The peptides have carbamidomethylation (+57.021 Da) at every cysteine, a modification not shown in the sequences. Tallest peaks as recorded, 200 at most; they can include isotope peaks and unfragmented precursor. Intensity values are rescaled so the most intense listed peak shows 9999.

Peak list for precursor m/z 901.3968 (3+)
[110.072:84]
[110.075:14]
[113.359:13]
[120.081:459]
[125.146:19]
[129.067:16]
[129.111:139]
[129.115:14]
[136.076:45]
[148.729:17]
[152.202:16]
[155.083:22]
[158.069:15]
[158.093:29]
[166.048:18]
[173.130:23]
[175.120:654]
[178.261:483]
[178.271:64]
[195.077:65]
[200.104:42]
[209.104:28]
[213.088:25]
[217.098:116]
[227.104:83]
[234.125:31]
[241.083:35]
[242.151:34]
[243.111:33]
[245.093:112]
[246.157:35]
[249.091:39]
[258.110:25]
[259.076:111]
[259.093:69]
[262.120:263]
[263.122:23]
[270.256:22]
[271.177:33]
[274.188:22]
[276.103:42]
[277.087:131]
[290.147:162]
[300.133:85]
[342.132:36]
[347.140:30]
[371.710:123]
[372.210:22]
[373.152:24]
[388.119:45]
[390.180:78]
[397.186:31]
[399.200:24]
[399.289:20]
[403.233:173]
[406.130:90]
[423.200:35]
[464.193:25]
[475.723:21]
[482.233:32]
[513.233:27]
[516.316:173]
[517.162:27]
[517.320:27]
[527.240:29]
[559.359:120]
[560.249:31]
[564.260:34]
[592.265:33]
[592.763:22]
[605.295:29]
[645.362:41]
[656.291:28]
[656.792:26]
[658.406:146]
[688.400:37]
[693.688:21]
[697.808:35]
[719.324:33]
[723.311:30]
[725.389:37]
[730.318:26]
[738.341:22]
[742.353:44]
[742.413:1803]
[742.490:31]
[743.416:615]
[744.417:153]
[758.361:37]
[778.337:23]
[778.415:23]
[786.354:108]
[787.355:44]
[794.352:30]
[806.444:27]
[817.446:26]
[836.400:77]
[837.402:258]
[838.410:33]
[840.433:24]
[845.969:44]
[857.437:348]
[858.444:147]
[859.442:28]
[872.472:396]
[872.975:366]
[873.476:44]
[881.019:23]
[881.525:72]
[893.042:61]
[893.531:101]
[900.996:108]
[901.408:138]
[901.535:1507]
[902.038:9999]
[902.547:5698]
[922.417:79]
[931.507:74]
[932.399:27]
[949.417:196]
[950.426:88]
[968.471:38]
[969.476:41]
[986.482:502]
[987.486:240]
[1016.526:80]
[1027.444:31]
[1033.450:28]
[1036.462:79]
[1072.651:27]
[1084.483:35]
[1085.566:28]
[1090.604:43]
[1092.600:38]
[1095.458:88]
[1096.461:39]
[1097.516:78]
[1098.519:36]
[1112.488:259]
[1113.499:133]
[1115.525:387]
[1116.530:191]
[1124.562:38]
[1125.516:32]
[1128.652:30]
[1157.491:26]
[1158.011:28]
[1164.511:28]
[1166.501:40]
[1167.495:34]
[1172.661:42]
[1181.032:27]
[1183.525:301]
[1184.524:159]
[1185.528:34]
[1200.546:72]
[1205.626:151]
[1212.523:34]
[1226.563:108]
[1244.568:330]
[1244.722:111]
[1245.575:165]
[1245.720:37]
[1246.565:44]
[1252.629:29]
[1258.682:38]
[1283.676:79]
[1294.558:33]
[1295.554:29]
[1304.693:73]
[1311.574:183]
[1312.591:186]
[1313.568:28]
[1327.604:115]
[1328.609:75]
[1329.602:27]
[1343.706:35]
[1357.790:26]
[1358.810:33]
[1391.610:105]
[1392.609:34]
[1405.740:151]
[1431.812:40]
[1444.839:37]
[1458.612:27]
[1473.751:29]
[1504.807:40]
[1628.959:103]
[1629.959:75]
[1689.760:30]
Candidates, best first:
1. FNQSTAHYYAQM(ox)EEEDPELLDR, confident
Matched intensity: 32%
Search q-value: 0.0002
Source protein: Alpha-mannosidase protein (RHE_PF00487, Q2JYF9)
Residues: 237-258
Protein's organism: Rhizobium etli
Precursor neutral mass: 2701.169 Da
Stretches of unproven order: F1-N2, S4-A6
Interpreted peaks: 175.120 y1, 290.147 y2, 403.233 y3, 516.316 y4, 645.362 y5, 742.413 y6, 371.710 y6²⁺, 857.437 y7, 986.482 y8, 1115.525 y9, 1244.568 y10, 1391.610 y11, 1027.444 y16²⁺, 262.120 b2, 390.180 b3, 786.354 b7, 949.417 b8, 1112.488 b9, 1183.525 b10, 592.265 b10²⁺, 1311.574 b11, 656.291 b11²⁺, 1458.612 b12, 158.093 y1-NH3, 725.389 y6-NH3, 968.471 y8-H2O, 1097.516 y9-H2O, 1226.563 y10-H2O, 1327.604 y11-CH4SO, 1689.760 y14-CH4SO, 1212.523 y20-NH3²⁺, 245.093 b2-NH3, 373.152 b3-NH3, 560.249 b5-H2O, 932.399 b8-NH3, 1095.458 b9-NH3, 1166.501 b10-NH3, 1294.558 b11-NH3, 234.125 a2, 758.361 a7, 1084.483 a9, 200.104 int. AQ, 209.104 int. AH, 213.088 int. DP, 227.104 int. PE, 241.083 int. EE-H2O, 243.111 int. NQ, 249.091 int. M(ox)E-CO, 259.076 int. M(ox)E-H2O, 259.093 int. EE, 276.103 int. QM(ox), 277.087 int. M(ox)E, 342.132 int. EDP, 347.140 int. AQM(ox), 388.119 int. M(ox)EE-H2O, 397.186 int. STAH, 406.130 int. M(ox)EE, 464.193 int. HYY, 110.072 immonium H, 120.081 immonium F, 129.115 immonium R, 136.076 immonium Y, 263.122 b2 M+1, 372.210 y6²⁺ M+1, 517.320 y4 M+1, 592.763 b10²⁺ M+1, 656.792 b11²⁺ M+1, 743.416 y6 M+1, 744.417 y6 M+2, 787.355 b7 M+1, 858.444 y7 M+1, 859.442 y7 M+2, 950.426 b8 M+1, 969.476 y8-H2O M+1, 987.486 y8 M+1, 1096.461 b9-NH3 M+1, 1098.519 y9-H2O M+1, 1113.499 b9 M+1, 1116.530 y9 M+1, 1167.495 b10-NH3 M+1, 1184.524 b10 M+1, 1185.528 b10 M+2, 1245.575 y10 M+1, 1295.554 b11-NH3 M+1, 1328.609 y11-CH4SO M+1, 1329.602 y11-CH4SO M+2, 1392.609 y11 M+1

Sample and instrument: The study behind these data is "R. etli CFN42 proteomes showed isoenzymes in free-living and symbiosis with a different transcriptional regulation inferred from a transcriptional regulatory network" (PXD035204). The biological material was derived from Rhizobium etli CFN 42. Sample details: strain: CFN42; material: bacteroids from root nodules; setting: symbiosis with Phaseolus vulgaris; time: 18 days post-inoculation. The proteins had been digested by trypsin. MS instrument: LTQ | fragmentation: HCD.